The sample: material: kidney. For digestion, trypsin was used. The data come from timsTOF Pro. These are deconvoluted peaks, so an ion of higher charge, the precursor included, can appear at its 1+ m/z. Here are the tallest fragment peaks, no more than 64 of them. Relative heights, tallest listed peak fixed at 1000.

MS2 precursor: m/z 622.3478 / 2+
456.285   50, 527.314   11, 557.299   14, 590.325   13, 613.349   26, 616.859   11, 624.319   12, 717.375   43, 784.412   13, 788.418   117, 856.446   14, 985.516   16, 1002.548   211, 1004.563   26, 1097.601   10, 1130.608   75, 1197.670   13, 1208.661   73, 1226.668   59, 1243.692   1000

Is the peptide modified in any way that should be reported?
Yes, it is modified: hydroxyisobutyrylation on K3.

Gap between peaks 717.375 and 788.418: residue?
The gap is 71.043, which matches alanine (A), residue mass 71.037.

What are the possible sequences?
LQK[hydroxyisobutyryl]AQEEAIK 90%

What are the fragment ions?
1243.692 p | 1002.548 y8 | 788.418 y7 | 1130.608 y9 | 456.285 b3 | 717.375 y6 | 613.349 p-H2O++ | 985.516 y8-NH3 | 557.299 y9-NH3++ | 784.412 b6 | 527.314 b4 | 1097.601 b9